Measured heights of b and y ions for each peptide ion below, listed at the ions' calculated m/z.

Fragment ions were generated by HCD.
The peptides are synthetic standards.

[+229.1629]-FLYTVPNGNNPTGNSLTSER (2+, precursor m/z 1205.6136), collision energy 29
* 175.119; 15 y1
* 377.239; 30 b1
* 391.194; 5 y3
* 490.323; 36 b2
* 492.241; 3 y4
* 605.325; 4 y5
* 653.386; 31 b3
* 692.357; 4 y6
* 754.434; 59 b4
* 779.366; 3 y15++
* 828.900; 2 y16++
* 853.502; 74 b5
* 863.422; 7 y8
* 1061.522; 16 y10
* 1064.598; 2 b7
* 1175.565; 8 y11
* 1235.662; 5 b9
* 1289.608; 3 y12
* 1346.630; 6 y13
* 1349.705; 8 b10
* 1460.672; 3 y14
* 1557.725; 100 y15
* 1656.794; 8 y16
* 1757.841; 14 y17
* 1920.905; 8 y18

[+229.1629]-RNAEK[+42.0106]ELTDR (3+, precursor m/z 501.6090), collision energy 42
* 175.119; 100 y1
* 193.639; 10 b1++
* 250.661; 9 b2++
* 290.146; 7 y2
* 350.701; 9 b4++
* 386.271; 3 b1
* 391.194; 20 y3
* 435.753; 11 b5++
* 500.275; 23 b6++
* 504.278; 24 y4
* 633.320; 20 y5
* 664.854; 3 b9++
* 700.394; 28 b4
* 803.426; 10 y6
* 999.542; 4 b6

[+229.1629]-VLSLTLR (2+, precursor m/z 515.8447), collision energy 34
* 175.119; 100 y1
* 288.203; 8 y2
* 329.239; 42 b1
* 389.251; 3 y3
* 442.323; 25 b2
* 502.335; 6 y4
* 529.355; 46 b3
* 589.367; 20 y5
* 642.439; 51 b4
* 702.451; 59 y6
* 743.486; 83 b5
* 856.570; 20 b6